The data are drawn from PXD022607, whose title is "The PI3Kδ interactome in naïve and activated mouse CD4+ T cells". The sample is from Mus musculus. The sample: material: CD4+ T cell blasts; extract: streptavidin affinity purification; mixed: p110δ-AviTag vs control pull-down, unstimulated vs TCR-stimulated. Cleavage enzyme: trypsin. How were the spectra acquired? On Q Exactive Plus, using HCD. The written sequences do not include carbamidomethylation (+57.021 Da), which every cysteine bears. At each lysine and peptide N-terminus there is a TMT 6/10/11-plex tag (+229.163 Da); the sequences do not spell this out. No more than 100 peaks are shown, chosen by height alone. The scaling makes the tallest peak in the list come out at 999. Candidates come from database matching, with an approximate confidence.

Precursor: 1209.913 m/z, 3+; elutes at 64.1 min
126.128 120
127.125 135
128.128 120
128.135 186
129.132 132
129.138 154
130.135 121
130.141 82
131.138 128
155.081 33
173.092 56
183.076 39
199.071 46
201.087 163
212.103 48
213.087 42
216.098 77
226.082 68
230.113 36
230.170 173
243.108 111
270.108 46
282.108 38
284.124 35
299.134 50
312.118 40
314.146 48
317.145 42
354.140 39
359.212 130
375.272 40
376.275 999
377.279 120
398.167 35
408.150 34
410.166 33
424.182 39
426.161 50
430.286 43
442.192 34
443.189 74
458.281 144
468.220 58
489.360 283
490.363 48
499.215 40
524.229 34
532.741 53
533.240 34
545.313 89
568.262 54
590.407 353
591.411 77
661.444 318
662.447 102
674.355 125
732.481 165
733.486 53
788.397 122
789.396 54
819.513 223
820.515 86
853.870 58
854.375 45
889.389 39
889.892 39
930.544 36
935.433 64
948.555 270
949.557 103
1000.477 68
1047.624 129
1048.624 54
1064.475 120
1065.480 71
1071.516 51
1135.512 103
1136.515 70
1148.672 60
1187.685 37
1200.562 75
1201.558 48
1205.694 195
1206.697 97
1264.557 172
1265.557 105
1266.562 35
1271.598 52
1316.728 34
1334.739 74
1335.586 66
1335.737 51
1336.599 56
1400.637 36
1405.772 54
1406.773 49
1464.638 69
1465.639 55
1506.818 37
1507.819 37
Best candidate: EVSENM(ox)EAEAENQAESQTAEGTVESAATIK (prob. 99%)
PTMs: oxidation on M6
Formula: C142[13C]8H245N37[15N]2O62S
Calculated monoisotopic mass: 3626.7147 Da
Share of listed intensity explained: 89%
Cleavages seen: 24 of 29
Source protein: Nuclear autoantigenic sperm protein (Nasp, Q99MD9)
Species: Mus musculus
Observed mass: 3626.717 Da
Order taken from the database: N12-Q17
Marked peaks: y1 = 376.275 | y2 = 489.360 | y3 = 590.407 | y4 = 661.444 | y5 = 732.481 | y6 = 819.513 | y7 = 948.555 | y8 = 1047.624 | y9 = 1148.672 | y10 = 1205.694 | y11 = 1334.739 | y12 = 1405.772 | y13 = 1506.818 | b1 = 359.212 | b2 = 458.281 | b3 = 545.313 | b4 = 674.355 | b5 = 788.397 | b6 = 935.433 | b7 = 1064.475 | b8 = 1135.512 | b9 = 1264.557 | b10 = 1335.586 | b11 = 1464.638 | y7-H2O = 930.544 | y10-H2O = 1187.685 | y11-H2O = 1316.728 | b7-CH4SO = 1000.477 | b8-CH4SO = 1071.516 | b9-CH4SO = 1200.562 | b10-CH4SO = 1271.598 | b11-CH4SO = 1400.637 | a2 = 430.286 | internal TA-H2O = 155.081 | internal TA = 173.092 | internal EA-H2O = 183.076 | internal EA = 201.087 | internal QT-H2O = 212.103 | internal SQ = 216.098 | internal QT = 230.113 | internal NQ = 243.108 | internal SQT-H2O = 299.134 | internal NQA = 314.146 | internal SQT = 317.145 | internal AENQ = 443.189 | tag ion = 230.170 | tag reporter = 126.128 | tag reporter = 127.125 | tag reporter = 128.128 | tag reporter = 128.135 | tag reporter = 129.132 | tag reporter = 129.138 | tag reporter = 130.135 | tag reporter = 130.141 | tag reporter = 131.138 | y1 iso1 = 377.279 | y2 iso1 = 490.363 | y3 iso1 = 591.411 | y4 iso1 = 662.447 | y5 iso1 = 733.486 | b5 iso1 = 789.396 | y6 iso1 = 820.515 | y7 iso1 = 949.557 | y8 iso1 = 1048.624 | b7 iso1 = 1065.480 | b8 iso1 = 1136.515 | b9-CH4SO iso1 = 1201.558 | y10 iso1 = 1206.697 | b9 iso1 = 1265.557 | b9 iso2 = 1266.562 | y11 iso1 = 1335.737 | b10 iso1 = 1336.599 | y12 iso1 = 1406.773 | b11 iso1 = 1465.639 | y13 iso1 = 1507.819